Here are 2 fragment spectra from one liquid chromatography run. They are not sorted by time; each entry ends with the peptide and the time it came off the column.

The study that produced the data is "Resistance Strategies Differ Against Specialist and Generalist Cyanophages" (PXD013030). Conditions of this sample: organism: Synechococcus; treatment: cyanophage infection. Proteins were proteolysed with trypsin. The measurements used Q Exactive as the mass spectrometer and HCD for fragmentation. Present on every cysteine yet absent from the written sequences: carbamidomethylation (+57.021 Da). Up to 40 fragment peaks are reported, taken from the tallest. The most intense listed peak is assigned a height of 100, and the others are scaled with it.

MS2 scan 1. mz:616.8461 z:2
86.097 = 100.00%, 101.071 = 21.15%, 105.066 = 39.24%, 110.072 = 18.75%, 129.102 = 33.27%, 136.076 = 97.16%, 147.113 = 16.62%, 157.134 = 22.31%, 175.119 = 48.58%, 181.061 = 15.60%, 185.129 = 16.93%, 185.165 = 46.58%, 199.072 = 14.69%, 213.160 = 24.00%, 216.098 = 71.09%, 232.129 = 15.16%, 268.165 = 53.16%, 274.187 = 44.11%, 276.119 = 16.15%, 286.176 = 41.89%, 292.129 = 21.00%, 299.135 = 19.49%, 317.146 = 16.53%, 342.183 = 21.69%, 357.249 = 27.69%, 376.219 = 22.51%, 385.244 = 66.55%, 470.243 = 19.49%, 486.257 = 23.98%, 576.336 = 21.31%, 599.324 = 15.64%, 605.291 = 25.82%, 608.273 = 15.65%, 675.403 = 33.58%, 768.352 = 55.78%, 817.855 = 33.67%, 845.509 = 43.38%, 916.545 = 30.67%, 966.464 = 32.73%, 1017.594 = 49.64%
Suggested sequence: SQTAGIVTVTQK [confident, 99%]
Identified fragments: 86.097 imm(L/I); 216.098 b2; 1017.594 y10; 845.509 y8; 675.403 y6; 129.102 y1-H2O; 916.545 y9; 376.219 y3; 576.336 y5; 101.071 imm(Q); 299.135 b3-H2O; 147.113 y1; 317.146 b3; 199.072 b2-NH3
Retention time: 90.0 min

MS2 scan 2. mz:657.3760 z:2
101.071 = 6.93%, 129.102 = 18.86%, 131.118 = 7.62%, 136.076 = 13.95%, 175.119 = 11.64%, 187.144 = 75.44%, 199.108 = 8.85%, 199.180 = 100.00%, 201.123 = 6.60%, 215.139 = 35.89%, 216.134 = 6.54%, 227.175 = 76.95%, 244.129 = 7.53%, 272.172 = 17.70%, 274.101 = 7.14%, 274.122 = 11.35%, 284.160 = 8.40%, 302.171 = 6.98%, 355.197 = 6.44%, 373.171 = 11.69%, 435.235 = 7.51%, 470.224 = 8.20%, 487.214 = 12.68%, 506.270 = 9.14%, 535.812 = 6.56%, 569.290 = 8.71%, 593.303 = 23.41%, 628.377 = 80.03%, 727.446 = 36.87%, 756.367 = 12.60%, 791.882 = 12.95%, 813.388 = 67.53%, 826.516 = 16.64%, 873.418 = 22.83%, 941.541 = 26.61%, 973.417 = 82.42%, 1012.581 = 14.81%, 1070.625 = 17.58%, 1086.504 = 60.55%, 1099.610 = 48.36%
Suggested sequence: TLSADVVPALTAR [confident, 99%]
Identified fragments: 628.377 y6; 187.144 a2; 1099.610 y11; 727.446 y7; 215.139 b2; 941.541 y9; 826.516 y8; 1012.581 y10; 373.171 int. SADV; 175.119 y1; 569.290 b6-H2O; 284.160 b3-H2O; 470.224 b5-H2O; 302.171 b3; 355.197 b4-H2O
Retention time: 148.5 min